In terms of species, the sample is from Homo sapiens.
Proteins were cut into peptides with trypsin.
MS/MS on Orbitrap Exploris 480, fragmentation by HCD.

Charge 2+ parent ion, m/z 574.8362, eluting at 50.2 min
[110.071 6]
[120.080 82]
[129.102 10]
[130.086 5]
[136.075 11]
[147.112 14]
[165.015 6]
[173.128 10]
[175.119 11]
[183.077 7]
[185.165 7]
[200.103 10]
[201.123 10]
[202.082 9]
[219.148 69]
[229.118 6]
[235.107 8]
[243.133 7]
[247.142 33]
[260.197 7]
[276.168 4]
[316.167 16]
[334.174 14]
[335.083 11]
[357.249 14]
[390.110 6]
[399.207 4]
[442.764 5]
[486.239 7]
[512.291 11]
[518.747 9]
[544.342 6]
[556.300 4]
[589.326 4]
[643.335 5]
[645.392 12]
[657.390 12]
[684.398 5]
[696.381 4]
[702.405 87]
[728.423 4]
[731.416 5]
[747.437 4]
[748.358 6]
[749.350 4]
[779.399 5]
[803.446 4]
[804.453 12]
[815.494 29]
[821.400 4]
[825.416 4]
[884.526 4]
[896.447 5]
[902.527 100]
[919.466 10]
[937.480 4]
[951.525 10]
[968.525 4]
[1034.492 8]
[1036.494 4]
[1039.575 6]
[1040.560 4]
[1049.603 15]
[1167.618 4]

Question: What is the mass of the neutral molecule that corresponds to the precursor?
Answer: From (m/z − 1.00728) × 2 we get 1147.658 Da.

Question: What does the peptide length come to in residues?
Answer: A total of 11 residues.

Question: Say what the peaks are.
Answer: 147.112: y_1 +K, 260.197: y_2 +I, 544.342: y_5 +GQV, 645.392: y_6 +T, 702.405: y_7 +G, 815.494: y_8 +L, 902.527: y_9 +S, 1049.603: y_10 +F, 247.142: b_2 +VF, 334.174: b_3 +S, 129.102: y_1-H2O, 130.086: y_1-NH3, 684.398: y_7-H2O, 884.526: y_9-H2O, 442.764: y_9-H2O 2+, 316.167: b_3-H2O, 219.148: a_2, 173.128: SL-CO internal, 201.123: SL internal, 235.107: FS internal, 120.080: imm(F)

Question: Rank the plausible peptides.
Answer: VFSLGTGQVIK (99%)

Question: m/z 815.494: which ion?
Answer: Ion y_8 is the peak at m/z 815.494: the last 8 residues (LGTGQVIK), charge 1+.